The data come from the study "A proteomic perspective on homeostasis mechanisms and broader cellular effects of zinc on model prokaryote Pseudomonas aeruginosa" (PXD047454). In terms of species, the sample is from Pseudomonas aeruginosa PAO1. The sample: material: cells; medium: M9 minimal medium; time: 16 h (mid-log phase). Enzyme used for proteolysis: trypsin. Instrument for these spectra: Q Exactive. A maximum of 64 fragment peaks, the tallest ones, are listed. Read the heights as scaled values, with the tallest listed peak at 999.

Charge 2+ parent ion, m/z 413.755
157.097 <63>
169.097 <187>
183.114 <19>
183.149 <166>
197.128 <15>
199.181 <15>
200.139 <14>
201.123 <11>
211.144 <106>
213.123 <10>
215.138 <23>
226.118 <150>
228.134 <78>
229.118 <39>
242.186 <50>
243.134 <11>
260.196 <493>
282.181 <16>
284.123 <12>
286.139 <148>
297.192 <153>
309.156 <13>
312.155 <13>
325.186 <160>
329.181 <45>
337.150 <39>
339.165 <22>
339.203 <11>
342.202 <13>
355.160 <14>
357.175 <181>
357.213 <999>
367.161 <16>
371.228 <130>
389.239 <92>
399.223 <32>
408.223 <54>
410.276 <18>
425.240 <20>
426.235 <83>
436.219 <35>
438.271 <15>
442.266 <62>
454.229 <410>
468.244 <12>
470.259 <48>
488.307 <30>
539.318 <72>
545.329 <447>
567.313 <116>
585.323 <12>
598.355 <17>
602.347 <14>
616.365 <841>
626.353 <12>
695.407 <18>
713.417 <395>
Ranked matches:
- LPAGVEIK, 0.99
Molecular formula: C38H67N9O11
Calculated monoisotopic mass: 825.4960 Da
Bonds covered: 6 of 7
Measured neutral mass: 825.495 Da
Fragment assignments: 157.097 internal-GV, 169.097 internal-PA, 183.149 a2, 201.123 internal-VE-CO, 211.144 b2, 215.138 internal-EI-CO, 226.118 internal-PAG, 228.134 internal-AGV, 229.118 internal-VE, 242.186 y2-H2O, 243.134 internal-EI, 260.196 y2, 282.181 b3, 286.139 internal-GVE, 325.186 internal-PAGV, 339.203 b4, 342.202 internal-VEI, 357.175 internal-AGVE, 357.213 y7++, 371.228 y3-H2O, 389.239 y3, 399.223 internal-GVEI, 410.276 a5, 438.271 b5, 454.229 internal-PAGVE, 488.307 y4, 539.318 a6, 545.329 y5, 567.313 b6, 598.355 y6-H2O, 616.365 y6, 695.407 y7-H2O, 713.417 y7